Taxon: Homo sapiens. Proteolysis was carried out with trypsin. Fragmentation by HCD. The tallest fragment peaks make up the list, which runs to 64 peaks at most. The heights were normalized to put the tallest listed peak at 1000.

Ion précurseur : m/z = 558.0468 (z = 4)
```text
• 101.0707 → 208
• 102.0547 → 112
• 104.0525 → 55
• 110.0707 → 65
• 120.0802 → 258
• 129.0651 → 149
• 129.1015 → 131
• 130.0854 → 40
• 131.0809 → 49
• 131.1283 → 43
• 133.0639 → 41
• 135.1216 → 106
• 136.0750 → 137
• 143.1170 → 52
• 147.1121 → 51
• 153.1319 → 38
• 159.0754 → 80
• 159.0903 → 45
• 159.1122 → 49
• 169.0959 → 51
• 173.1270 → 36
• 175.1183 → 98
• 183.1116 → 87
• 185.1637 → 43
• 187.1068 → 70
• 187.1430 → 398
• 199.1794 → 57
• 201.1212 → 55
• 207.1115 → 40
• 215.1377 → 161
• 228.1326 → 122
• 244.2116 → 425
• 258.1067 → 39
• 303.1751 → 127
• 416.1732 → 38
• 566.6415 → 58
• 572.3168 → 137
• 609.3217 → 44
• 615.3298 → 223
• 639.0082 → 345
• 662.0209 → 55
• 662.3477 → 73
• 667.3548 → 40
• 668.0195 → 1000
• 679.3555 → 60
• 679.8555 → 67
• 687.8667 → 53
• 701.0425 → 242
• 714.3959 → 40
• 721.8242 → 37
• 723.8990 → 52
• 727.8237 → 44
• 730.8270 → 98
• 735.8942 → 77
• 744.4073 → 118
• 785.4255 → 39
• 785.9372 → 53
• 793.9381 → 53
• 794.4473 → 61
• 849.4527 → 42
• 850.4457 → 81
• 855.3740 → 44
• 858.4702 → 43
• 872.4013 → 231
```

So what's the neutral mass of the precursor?
2228.158 Da, the result of (m/z minus 1.00728) times 4.

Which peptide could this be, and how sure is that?
GAVSAEQVIAGFNRLRQEQR - 99%

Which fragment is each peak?
ion	m/z
y1	175.1183
y2	303.1751
y11(2+)	687.8667
y12(2+)	744.4073
y13(2+)	793.9381
y14(3+)	572.3168
y15(3+)	615.3298
y16(3+)	639.0082
y17(3+)	668.0195
y18(3+)	701.0425
b2	129.0651
b3	228.1326
y11-NH3(2+)	679.3555
y12-NH3(2+)	735.8942
y13-NH3(2+)	785.4255
y14-NH3(2+)	849.4527
a2	101.0707
internal SA-CO	131.0809
internal SA	159.0754
internal VS-CO	159.1122
internal VS-H2O	169.0959
internal VS	187.1068
internal EQ	258.1067
internal SAEQ	416.1732
imm. E	102.0547
imm. F	120.0802
y11-NH3(2+) isotope	679.8555

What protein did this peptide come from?
Prefoldin subunit 2 (PFDN2, Q9UHV9), residues 19 to 38.

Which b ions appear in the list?
b2 and b3.

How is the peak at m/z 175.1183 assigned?
m/z: 175.1183 | Ion: y1 | Description: the last residue (R), charge 1+

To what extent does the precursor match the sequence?
theoretical_mz=558.0516; error=-8.7 ppm.